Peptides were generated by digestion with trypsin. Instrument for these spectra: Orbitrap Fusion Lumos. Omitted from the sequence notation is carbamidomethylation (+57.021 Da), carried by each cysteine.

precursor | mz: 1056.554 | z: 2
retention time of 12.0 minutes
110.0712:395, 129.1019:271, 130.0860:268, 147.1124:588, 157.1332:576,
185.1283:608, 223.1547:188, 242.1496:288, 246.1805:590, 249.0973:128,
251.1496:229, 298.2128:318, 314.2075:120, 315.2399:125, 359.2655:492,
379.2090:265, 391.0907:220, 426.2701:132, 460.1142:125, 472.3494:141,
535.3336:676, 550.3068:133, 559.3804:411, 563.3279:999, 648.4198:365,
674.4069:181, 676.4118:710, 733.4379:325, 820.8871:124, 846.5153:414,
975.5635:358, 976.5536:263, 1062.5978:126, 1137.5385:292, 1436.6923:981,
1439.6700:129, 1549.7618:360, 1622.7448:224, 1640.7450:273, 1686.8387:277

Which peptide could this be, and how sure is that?
  AILQHLGLESTCDDSIIVK (prob. 0.99)

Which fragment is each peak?
563.3279	b5
1436.6923	y13
676.4118	b6
535.3336	a5
185.1283	b2
246.1805	y2
147.1124	y1
157.1332	a2
359.2655	y3
846.5153	b8
559.3804	y5
110.0712	imm H
648.4198	a6
1549.7618	y14
975.5635	b9
733.4379	b7
298.2128	b3
1137.5385	y10
242.1496	internal-LQ
1686.8387	y15
1640.7450	b15
129.1019	y1-H2O
130.0860	y1-NH3
379.2090	internal-LQH
251.1496	internal-HL
1622.7448	b15-H2O
391.0907	internal-CDD
223.1547	internal-HL-CO
674.4069	y6
472.3494	y4
426.2701	b4
1062.5978	b10
820.8871	b15++
314.2075	internal-SII